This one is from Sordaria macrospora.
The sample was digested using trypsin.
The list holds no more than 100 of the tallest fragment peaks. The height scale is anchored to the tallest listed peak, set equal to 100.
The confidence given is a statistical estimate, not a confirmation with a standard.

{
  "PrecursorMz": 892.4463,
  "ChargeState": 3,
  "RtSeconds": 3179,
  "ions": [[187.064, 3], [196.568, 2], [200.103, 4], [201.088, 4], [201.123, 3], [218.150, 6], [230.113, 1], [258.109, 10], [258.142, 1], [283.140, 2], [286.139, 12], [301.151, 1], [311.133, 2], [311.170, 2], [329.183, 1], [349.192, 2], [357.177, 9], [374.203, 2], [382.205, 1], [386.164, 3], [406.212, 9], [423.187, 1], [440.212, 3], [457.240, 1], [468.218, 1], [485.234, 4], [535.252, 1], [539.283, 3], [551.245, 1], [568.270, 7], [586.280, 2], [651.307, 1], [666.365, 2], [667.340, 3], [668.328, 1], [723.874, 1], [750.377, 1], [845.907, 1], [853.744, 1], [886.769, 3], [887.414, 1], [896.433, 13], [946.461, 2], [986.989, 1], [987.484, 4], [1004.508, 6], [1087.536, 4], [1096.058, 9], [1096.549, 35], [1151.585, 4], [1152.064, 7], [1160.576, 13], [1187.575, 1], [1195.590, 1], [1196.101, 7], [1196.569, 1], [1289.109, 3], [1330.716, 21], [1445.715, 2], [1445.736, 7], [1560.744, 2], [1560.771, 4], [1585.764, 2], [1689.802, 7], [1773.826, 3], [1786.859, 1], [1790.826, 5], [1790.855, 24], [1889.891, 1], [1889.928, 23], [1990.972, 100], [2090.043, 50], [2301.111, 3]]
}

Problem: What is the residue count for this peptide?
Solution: Its length is 26 residues.

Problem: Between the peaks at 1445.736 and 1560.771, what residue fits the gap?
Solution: Delta = 115.035; match: aspartate (D) (residue mass 115.027).

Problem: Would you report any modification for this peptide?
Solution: Nope.

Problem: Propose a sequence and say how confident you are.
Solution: VGEAQTVTVTEDDGIRPTASLEGMAK
Conf.: 0.99

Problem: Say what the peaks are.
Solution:
ion	m/z
int. AQ	200.103
int. EA	201.088
y2-NH3	201.123
y2	218.150
int. QT	230.113
int. GEA	258.109
a3	258.142
int. AQT-H2O	283.140
b3	286.139
int. AQT	301.151
a4	329.183
y3	349.192
b4	357.177
int. GEAQ	386.164
y4	406.212
a5	457.240
b5	485.234
y5	535.252
b6-H2O	568.270
b6	586.280
b7-H2O	667.340
b7-NH3	668.328
p-NH3+++	886.769
y17-NH3++	887.414
y19-H2O++	986.989
y10-NH3	987.484
y10	1004.508
y21-NH3++	1087.536
y21++	1096.058
y23++	1195.590
y13	1330.716
y14	1445.736
y15	1560.771
y16	1689.802
y17-NH3	1773.826
y17	1790.855
y18	1889.928
y19	1990.972
y20	2090.043

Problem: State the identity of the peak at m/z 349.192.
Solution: m/z 349.192 is labelled y3, which refers to the last 3 residues (MAK), charge 1+.